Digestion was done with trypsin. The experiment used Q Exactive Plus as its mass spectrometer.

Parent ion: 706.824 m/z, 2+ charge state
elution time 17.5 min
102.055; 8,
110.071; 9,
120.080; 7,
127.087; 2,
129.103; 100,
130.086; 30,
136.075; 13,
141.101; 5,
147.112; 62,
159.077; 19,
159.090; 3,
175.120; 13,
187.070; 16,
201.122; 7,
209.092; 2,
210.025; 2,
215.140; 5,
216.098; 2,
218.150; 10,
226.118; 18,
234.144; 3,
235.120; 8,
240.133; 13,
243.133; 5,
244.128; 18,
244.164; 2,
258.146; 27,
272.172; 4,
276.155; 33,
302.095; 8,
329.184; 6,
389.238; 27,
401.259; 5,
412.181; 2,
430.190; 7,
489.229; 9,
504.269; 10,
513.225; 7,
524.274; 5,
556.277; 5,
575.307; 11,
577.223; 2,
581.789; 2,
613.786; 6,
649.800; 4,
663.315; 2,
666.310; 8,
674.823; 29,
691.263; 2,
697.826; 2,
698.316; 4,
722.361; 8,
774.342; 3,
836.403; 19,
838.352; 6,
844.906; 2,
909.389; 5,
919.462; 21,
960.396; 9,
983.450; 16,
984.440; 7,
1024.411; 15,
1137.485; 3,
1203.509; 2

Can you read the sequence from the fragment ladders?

Given a precursor m/z of 706.824 and a charge of 2+, the neutral mass equals 1411.633 Da.

In the y series, reading runs from the C-terminus and begins at water plus a proton (19.018):
y1 147.112: +128.094 = K
y2 276.155: +129.043 = E
y3 389.238: +113.083 = L/I
y4 504.269: +115.031 = D
y5 575.307: +71.038 = A
y6 722.361: +147.054 = F
y7 836.403: +114.042 = N
y8 983.450: +147.047 = M(+15.99)
From: last y ion; to: whole peptide (MH+); difference: 429.19 = unidentified residues

b ladder as read from the N-terminus, with a proton (1.007) as the base:
b? 187.070: +186.063 = tentatively W, or A + D, or E + G, order unknown
b? 302.095: +115.025 = D
b? 430.190: +128.095 = K
b? 577.223: +147.033 = M(+15.99)
b? 691.263: +114.040 = N
b? 1024.411: +333.148 = tentatively F + W, order unknown
b? 1137.485: +113.074 = L/I
From the final b ion to the whole peptide (MH+ minus water): 257.15 = tentatively E + K, or R + T, order unknown

What the steps support is <186.063>DKM[Oxidation]NFADLEK; they leave the rest open. I and L are not distinguished.

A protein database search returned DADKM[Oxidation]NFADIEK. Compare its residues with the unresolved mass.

Gap 186.063 -> DA (186.064)
Peptide mass: 1411.629 Da (calculated).

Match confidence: 0.99
Annotation:
102.055	imm E
120.080	imm F
129.103	y1-H2O
130.086	y1-NH3
147.112	y1
159.077	a2
187.070	b2
215.140	int(IE-CO)
243.133	int(IE)
244.128	int(DK)
258.146	y2-H2O
276.155	y2
302.095	b3
389.238	y3
412.181	b4-H2O
430.190	b4
504.269	y4
513.225	b5-CH4SO
524.274	y9-CH4SO^2
556.277	y9^2
575.307	y5
577.223	b5
581.789	y10-CH4SO^2
613.786	y10^2
674.823	precursor-CH4SO^2
691.263	b6
697.826	precursor-H2O^2
698.316	precursor-NH3^2
722.361	y6
774.342	b7-CH4SO
836.403	y7
838.352	b7
909.389	b8
960.396	b9-CH4SO
983.450	y8
1024.411	b9
1137.485	b10